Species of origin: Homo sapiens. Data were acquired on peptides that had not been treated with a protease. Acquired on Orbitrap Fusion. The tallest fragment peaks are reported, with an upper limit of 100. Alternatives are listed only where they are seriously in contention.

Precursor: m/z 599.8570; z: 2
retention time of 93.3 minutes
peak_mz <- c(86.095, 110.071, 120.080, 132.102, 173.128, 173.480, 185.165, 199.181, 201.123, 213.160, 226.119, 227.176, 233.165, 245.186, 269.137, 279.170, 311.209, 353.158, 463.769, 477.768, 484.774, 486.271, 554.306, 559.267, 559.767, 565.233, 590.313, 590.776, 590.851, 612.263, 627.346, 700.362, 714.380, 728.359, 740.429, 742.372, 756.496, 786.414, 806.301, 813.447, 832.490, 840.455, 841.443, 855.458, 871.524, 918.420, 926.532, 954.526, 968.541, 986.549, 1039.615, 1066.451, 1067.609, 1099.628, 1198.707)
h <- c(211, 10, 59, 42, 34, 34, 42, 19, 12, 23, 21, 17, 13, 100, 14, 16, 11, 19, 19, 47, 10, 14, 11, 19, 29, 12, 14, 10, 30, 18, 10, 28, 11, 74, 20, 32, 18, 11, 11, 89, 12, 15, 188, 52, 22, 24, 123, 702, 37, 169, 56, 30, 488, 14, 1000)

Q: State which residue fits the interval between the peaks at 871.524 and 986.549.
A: Measured gap 115.025 versus residue mass 115.027: a match to aspartate (D).

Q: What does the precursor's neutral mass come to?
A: By the relation M = (m/z − 1.00728) × 2, M is 1197.699 Da.

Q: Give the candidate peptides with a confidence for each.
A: VLDDRELLLL
Match probability: 0.99
Also possible: none in contention

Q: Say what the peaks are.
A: immonium L/I (86.10) | y(1) (132.10) | a(2) (185.17) | b(2) (213.16) | y(2)-H2O (227.18) | y(2) (245.19) | b(8)++ (477.77) | y(8)-H2O++ (484.77) | p-H2O++ (590.85) | a(6) (700.36) | b(6) (728.36) | y(6) (756.50) | a(7) (813.45) | b(7) (841.44) | y(7) (871.52) | a(8) (926.53) | b(8) (954.53) | y(8)-H2O (968.54) | y(8) (986.55) | a(9) (1039.62) | b(9) (1067.61) | y(9) (1099.63) | p (1198.71)

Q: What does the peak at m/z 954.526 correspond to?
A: What appears at m/z 954.526 is b(8), namely the first 8 residues (VLDDRELL), charge 1+.

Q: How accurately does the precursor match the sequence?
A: Compared with the calculated m/z (599.8557), the error amounts to +2.1 ppm.

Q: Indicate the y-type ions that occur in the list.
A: y1, y2, y6, y7, y8 and y9.

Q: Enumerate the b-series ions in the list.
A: b2, b6, b7, b8 and b9.